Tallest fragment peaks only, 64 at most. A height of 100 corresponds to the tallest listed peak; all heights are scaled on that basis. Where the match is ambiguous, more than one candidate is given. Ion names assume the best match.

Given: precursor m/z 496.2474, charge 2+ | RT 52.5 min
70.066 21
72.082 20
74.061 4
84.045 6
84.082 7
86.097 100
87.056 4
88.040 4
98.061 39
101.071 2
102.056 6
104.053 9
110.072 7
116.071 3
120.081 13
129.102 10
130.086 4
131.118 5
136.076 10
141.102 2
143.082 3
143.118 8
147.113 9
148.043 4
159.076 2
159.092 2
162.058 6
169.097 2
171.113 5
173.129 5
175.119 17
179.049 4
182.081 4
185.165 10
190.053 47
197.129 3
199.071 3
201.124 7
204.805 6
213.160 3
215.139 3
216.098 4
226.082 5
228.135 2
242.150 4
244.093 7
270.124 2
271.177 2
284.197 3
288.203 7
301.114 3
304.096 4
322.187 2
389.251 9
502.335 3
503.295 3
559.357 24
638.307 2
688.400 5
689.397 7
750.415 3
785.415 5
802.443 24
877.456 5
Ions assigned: y1 at 175.119; y2 at 288.203; y3 at 389.251; y4 at 502.335; y5 at 559.357; y6 at 688.400; y7 at 802.443; b1 at 190.053; b2 at 304.096; y2-NH3 at 271.177; y7-NH3 at 785.415; a1 at 162.058; internal-GL-CO at 143.118; internal-GL at 171.113; internal-LT-H2O at 197.129; internal-LT at 215.139; internal-NE-CO at 216.098; internal-NE-H2O at 226.082; internal-NE at 244.093; internal-NEG at 301.114; immonium T at 74.061; immonium E-H2O at 84.045; immonium L/I at 86.097; immonium N at 87.056; immonium E at 102.056; immonium M at 104.053
First choice: [Acetyl]-M[Oxidation]NEGLTLR
Match confidence: confident
Modified residues: acetylation on the N-terminus and oxidation on M1 | Intensity explained: 57% | Bond coverage: 7 of 7 | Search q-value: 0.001 | Stretches of unproven order: none

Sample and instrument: The digestion used trypsin. What were the spectra measured on? Q Exactive.